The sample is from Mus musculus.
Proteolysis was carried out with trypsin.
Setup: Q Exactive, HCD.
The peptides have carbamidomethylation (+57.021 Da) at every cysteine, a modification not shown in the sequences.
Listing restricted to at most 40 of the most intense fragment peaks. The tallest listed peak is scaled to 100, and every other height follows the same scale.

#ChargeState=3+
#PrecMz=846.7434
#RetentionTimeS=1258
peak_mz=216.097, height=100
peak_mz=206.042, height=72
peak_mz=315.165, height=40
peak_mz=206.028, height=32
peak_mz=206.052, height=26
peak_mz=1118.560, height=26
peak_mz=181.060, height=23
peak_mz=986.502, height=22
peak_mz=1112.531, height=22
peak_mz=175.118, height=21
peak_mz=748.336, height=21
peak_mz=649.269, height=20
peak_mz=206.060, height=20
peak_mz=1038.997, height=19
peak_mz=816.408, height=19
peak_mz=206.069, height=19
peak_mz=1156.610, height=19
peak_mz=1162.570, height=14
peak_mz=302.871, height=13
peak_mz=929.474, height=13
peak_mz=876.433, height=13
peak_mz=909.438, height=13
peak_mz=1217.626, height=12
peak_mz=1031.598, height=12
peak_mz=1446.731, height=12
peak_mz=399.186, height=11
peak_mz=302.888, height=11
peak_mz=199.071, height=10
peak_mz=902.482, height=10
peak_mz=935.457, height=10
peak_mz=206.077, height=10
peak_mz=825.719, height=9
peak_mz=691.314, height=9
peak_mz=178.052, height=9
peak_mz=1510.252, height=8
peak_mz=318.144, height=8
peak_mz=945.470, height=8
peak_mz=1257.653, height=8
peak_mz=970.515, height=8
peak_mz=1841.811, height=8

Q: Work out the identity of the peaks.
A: {"y1": 175.118, "y5": 649.269, "y6": 748.336, "y7": 876.433, "y9": 1118.560, "y10": 1217.626, "y12": 1446.731, "y14^2+": 816.408, "y16^2+": 909.438, "y19^2+": 1038.997, "y20^2+": 1112.531, "b2": 216.097, "b3": 315.165, "b18^2+": 945.470, "b2-NH3": 199.071}

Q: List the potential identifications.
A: SQVFSTAADGQTQVEIKVCQGER
Assignment confidence: 99%
Lower-ranked matches: -